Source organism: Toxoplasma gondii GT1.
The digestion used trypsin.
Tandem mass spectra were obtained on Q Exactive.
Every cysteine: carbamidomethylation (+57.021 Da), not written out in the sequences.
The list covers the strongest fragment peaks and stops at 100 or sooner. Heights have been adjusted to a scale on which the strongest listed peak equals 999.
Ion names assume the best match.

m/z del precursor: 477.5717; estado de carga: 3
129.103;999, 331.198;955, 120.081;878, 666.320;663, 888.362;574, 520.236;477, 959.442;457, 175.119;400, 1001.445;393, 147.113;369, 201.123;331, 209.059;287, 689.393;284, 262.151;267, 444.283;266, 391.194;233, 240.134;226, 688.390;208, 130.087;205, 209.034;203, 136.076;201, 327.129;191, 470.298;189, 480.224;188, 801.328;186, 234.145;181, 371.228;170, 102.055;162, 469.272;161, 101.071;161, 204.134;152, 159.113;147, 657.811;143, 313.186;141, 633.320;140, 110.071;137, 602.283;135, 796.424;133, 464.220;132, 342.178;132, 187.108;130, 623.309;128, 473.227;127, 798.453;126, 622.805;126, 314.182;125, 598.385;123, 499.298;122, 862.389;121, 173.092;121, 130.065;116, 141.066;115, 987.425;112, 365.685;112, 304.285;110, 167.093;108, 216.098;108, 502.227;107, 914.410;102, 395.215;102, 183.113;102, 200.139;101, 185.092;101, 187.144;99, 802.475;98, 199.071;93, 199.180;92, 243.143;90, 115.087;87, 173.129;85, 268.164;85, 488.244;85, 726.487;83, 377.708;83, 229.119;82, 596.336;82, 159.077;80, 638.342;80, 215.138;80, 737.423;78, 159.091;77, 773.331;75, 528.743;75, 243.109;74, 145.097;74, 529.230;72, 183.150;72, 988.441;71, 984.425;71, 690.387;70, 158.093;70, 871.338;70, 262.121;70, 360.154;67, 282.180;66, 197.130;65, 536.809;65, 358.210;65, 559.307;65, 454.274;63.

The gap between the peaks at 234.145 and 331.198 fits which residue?
The distance between the peaks is 97.053, which fits the residue mass of proline (P), 97.053.

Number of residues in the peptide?
A total of 12 residues.

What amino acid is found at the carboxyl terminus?
Lysine, written K.

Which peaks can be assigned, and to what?
y1-18: 129.103
y3: 331.198
y11^2: 666.320
y1: 147.113
y4: 444.283
y1-17: 130.087
y2: 234.145
a2: 159.113
y11-17^2: 657.811
y3-18: 313.186
b2: 187.108
y10^2 M+1: 623.309
y10^2: 622.805
b8: 987.425
Imm-W: 159.091
y5: 559.307

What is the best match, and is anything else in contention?
#1 VSNRDWNDLPSK 99%
Likely co-fragmented peptide: VEKIPGGDLEESR (3+, m/z 476.92): y1 175.119, b2 229.119, y2 262.151, y3 391.194, b4 470.298, y4 520.236, y5 633.320, b8 796.424, y8 862.389, y9 959.442